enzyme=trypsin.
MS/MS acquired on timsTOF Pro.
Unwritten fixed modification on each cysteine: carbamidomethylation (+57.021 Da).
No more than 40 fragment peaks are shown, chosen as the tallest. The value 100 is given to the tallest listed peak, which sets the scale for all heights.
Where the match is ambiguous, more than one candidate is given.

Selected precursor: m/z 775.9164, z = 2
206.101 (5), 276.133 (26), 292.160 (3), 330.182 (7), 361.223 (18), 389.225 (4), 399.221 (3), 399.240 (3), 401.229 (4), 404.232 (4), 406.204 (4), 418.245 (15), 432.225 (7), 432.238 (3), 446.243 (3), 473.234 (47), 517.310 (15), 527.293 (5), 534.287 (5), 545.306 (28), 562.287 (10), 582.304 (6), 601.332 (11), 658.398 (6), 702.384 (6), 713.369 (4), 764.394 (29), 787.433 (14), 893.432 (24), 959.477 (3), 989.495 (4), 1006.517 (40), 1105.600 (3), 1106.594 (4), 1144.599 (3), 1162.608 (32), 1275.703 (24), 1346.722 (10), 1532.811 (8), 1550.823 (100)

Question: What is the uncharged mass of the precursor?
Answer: Evaluating 2 × (m/z − 1.00728) gives 1549.818 Da.

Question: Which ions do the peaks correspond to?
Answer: 473.23 -> y4, 601.33 -> y5 +K, 764.39 -> y6 +Y, 893.43 -> y7 +E, 1006.52 -> y8 +L, 1105.60 -> y9 +V, 1162.61 -> y10 +G, 1275.70 -> y11 +I, 1346.72 -> y12 +A, 702.38 -> y13^2+ +G, 276.13 -> b3 +FGA, 389.23 -> b4 +I, 446.24 -> b5 +G, 545.31 -> b6 +V, 658.40 -> b7 +L, 787.43 -> b8 +E, 989.50 -> y8-NH3, 1144.60 -> y10-H2O, 527.29 -> b6-H2O, 361.22 -> a4, 418.25 -> a5, 517.31 -> a6, 1550.82 -> precursor, 399.22 -> int GVLE, 1106.59 -> y9 M+1

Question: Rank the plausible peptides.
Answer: FGAIGVLEYKPNDK
Probability correct: 99%

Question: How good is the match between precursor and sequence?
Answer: We calculate m/z 775.9143, so the error is +2.7 ppm.

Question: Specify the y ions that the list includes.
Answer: y4, y5, y6, y7, y8, y9, y10, y11, y12 and y13.

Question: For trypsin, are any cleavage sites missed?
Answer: None were missed.

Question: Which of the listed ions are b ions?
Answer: b3, b4, b5, b6, b7 and b8.